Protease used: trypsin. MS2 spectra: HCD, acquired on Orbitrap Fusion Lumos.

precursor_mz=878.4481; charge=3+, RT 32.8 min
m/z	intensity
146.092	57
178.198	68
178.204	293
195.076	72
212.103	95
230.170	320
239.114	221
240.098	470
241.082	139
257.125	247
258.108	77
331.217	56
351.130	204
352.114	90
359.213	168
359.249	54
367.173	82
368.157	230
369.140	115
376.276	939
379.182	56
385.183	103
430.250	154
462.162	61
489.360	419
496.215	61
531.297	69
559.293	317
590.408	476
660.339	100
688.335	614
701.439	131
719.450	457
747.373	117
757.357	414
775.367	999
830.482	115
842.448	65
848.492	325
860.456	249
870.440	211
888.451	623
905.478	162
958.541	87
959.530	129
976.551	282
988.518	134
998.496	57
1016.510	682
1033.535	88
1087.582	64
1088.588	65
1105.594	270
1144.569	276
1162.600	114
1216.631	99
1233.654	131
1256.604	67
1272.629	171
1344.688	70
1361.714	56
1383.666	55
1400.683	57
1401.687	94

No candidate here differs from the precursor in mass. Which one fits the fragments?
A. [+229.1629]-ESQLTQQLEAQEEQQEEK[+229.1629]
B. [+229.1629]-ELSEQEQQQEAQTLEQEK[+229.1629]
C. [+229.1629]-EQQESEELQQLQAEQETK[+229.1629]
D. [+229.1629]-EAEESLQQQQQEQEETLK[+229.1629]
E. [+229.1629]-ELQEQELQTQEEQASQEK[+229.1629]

Selected: D, [+229.1629]-EAEESLQQQQQEQEETLK[+229.1629].

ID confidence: 0.99
Assigned peaks:
775.367  b(5)
376.276  y(1)
1016.510  b(7)
888.451  b(6)
688.335  b(4)
590.408  y(3)
240.098  int QE-H2O
719.450  y(4)
489.360  y(2)
757.357  b(5)-H2O
848.492  y(5)
230.170  whole tag
559.293  b(3)
976.551  y(6)
1144.569  b(8)
1105.594  y(7)
860.456  a(6)
257.125  int QQ
870.440  b(6)-H2O
1272.629  b(9)
359.213  b(1)
430.250  b(2)
988.518  a(7)
701.439  y(4)-H2O
1233.654  y(8)
959.530  y(6)-NH3
747.373  a(5)
830.482  y(5)-H2O
385.183  int QQQ
660.339  a(4)
1216.631  y(8)-NH3
1401.687  b(10) isotope
958.541  y(6)-H2O
258.108  int QE
1344.688  y(9)-NH3
531.297  a(3)
1088.588  y(7)-H2O isotope
1087.582  y(7)-H2O
998.496  b(7)-H2O
1400.683  b(10)
331.217  a(1)
1361.714  y(9)
1383.666  b(10)-NH3
359.249  y(1)-NH3